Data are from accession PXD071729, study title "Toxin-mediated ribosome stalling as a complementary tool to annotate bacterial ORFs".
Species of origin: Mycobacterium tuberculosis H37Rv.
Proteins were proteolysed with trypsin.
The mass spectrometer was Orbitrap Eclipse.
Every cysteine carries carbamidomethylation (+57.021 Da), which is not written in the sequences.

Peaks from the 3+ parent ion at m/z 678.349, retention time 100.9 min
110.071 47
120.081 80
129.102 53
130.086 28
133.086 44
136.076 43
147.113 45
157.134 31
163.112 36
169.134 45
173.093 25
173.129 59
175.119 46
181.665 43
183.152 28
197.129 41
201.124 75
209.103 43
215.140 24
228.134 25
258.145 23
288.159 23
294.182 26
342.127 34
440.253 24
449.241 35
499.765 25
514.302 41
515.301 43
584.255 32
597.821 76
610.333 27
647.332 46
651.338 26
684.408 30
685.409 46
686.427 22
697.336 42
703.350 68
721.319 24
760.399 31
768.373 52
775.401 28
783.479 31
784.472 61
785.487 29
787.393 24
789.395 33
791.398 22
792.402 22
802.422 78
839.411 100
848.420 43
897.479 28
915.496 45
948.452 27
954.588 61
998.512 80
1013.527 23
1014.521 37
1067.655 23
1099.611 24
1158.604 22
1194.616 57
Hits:
#1 M[Oxidation]GHIELAAPVTHIW[Trp->Kynurenin]YFK	0.85
Modifications: oxidation on M1 and oxidation to kynurenine on W14; Elemental formula: C96H141N23O24S; Theoretical neutral mass: 2032.0241 Da; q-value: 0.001; Species: Mycobacterium tuberculosis; Observed mass: 2032.025 Da; Stretches of unproven order: M1-G2, I4-E5, P9-V10, W14-Y15
Peak labels: 839.411 b(8) | 120.081 immonium F | 998.512 y(7) | 597.821 y(9)^2 | 1194.616 y(9) | 129.102 y(1)-H2O | 768.373 b(7) | 110.071 immonium H | 647.332 y(4) | 147.113 y(1) | 136.076 immonium Y | 697.336 b(6) | 449.241 y(6)^2 | 342.127 b(3) | 584.255 b(5) | 760.399 y(5) | 897.479 y(6) | 130.086 y(1)-NH3 | 610.333 y(15)^3 | 294.182 y(2) | 499.765 y(7)^2